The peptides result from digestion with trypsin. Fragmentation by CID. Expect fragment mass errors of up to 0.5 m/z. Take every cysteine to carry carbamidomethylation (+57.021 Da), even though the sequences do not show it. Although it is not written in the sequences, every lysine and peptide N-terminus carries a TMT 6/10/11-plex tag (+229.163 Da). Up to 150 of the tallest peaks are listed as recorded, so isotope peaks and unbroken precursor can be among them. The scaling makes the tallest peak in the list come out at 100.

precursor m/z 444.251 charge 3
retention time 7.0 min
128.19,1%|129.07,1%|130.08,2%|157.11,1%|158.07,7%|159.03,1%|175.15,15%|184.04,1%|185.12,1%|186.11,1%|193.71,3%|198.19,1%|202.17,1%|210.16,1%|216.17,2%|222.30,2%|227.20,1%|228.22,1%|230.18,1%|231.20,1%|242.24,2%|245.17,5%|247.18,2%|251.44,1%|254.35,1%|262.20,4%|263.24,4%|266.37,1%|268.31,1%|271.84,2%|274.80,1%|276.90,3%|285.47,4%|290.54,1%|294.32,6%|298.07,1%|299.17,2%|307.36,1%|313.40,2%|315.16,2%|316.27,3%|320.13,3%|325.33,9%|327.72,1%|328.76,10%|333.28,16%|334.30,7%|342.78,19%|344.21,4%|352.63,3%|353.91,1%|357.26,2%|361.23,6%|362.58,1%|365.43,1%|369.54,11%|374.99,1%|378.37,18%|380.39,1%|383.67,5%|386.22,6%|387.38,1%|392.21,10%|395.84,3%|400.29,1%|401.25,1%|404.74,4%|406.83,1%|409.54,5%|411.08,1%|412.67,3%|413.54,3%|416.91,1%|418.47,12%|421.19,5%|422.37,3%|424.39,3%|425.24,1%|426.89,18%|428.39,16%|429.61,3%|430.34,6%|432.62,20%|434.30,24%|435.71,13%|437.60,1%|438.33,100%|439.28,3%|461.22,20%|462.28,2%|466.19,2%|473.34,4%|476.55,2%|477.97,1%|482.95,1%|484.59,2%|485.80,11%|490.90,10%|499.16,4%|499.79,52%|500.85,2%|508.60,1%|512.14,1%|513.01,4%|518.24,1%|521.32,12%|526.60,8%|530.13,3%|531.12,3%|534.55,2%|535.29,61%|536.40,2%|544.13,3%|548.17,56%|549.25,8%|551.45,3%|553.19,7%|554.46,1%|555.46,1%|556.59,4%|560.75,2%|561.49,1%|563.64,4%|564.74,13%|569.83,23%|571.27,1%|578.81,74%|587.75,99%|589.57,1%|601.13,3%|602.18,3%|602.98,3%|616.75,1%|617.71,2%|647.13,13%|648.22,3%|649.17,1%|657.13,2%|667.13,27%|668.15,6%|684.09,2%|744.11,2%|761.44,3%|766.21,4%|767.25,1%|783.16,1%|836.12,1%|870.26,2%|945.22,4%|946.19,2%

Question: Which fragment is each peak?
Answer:
| m/z | ion |
|---|---|
| 175.15 | y1 +R |
| 262.20 | y2 +S |
| 333.28 | y3 +A |
| 461.22 | y4 +Q |
| 548.17 | y5 +S |
| 647.13 | y6 +V |
| 761.44 | y7 +N |
| 473.34 | y9²⁺ +PS |
| 386.22 | b1 +R |
| 342.78 | b4²⁺ +PSN |
| 392.21 | b5²⁺ +V |
| 435.71 | b6²⁺ +S |
| 499.79 | b7²⁺ +Q |
| 535.29 | b8²⁺ +A |
| 578.81 | b9²⁺ +S |
| 426.89 | b6-H2O²⁺ |
| 490.90 | b7-H2O²⁺ |
| 569.83 | b9-H2O²⁺ |
| 438.33 | precursor-H2O³⁺ |
| 387.38 | b1 isotope |
| 462.28 | y4 isotope |
| 549.25 | y5 isotope |
| 648.22 | y6 isotope |

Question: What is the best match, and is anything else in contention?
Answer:
  RPSNVSQASR, almost certain

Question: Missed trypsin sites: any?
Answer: Missed sites: 0.

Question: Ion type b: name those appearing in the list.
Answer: b1, b4, b5, b6, b7, b8 and b9.